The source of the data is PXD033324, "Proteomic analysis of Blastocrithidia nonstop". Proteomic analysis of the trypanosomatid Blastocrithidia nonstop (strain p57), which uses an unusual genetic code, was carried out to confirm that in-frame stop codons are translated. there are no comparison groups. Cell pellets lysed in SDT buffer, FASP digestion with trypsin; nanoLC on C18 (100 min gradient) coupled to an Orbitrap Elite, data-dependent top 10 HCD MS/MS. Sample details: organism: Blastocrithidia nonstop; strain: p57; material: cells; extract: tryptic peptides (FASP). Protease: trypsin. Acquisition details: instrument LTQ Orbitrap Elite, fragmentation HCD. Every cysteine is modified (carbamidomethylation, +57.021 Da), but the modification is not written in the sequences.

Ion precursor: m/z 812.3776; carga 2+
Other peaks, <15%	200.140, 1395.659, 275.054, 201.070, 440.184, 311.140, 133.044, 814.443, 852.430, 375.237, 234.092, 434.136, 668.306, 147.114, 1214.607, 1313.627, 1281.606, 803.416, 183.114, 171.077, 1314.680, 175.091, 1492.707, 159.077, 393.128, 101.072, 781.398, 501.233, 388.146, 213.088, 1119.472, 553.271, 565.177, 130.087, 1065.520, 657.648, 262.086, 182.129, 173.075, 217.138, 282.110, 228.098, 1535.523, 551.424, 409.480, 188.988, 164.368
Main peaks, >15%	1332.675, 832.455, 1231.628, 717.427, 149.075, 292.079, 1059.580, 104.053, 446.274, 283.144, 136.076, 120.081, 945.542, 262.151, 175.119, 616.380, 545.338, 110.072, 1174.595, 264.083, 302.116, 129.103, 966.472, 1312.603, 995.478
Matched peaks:
175.119,y1 +R
262.151,y2 +S
375.237,y3 +I
446.274,y4 +A
545.338,y5 +V
616.380,y6 +A
717.427,y7 +T
832.455,y8 +D
945.542,y9 +I
1059.580,y10 +N
1174.595,y11 +D
1231.628,y12 +G
1332.675,y13 +T
1492.707,y14 +C
292.079,b2 +MC
393.128,b3 +T
565.177,b5 +GD
814.443,y8-H2O
1214.607,y12-NH3
1314.680,y13-H2O
264.083,a2
159.077,TG internal
234.092,CT-CO internal
262.086,CT internal
388.146,TGDN internal
434.136,CTGD internal
104.053,immonium M
133.044,immonium C(cam)
Best hit: MCTGDNIDTAVAISR
Match confidence: low, 50%
Could also be: MCTGDNLDTAVAISR [low, 50%]
Observed mass: 1622.741 Da